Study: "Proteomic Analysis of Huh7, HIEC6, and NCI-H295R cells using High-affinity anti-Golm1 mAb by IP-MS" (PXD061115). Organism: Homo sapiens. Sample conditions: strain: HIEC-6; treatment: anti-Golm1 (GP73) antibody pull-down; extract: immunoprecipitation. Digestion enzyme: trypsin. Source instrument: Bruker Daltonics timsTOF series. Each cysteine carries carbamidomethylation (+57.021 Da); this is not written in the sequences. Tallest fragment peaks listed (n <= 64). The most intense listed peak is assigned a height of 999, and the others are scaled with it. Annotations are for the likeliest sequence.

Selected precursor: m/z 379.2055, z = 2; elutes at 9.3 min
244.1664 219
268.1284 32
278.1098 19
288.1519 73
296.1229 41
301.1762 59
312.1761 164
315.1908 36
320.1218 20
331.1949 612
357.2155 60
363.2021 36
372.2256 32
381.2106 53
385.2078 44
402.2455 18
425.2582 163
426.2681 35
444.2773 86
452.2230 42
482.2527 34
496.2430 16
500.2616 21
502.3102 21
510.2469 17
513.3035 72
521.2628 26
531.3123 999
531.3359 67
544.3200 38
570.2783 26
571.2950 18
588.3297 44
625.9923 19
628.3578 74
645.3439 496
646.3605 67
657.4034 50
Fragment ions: 244.1664 y2 +PK | 331.1949 y3 +S | 444.2773 y4 +L | 531.3123 y5 +S | 628.3578 y6 +P | 426.2681 y4-H2O | 513.3035 y5-H2O | 296.1229 b3-H2O | 496.2430 b5-H2O | 288.1519 int(SLS) | 385.2078 int(PSLS)
Candidates, best first:
1) EPSLSPK (prob. 99%)
PTMs: none
Theoretical neutral mass: 756.4018 Da
Error: -7.0 ppm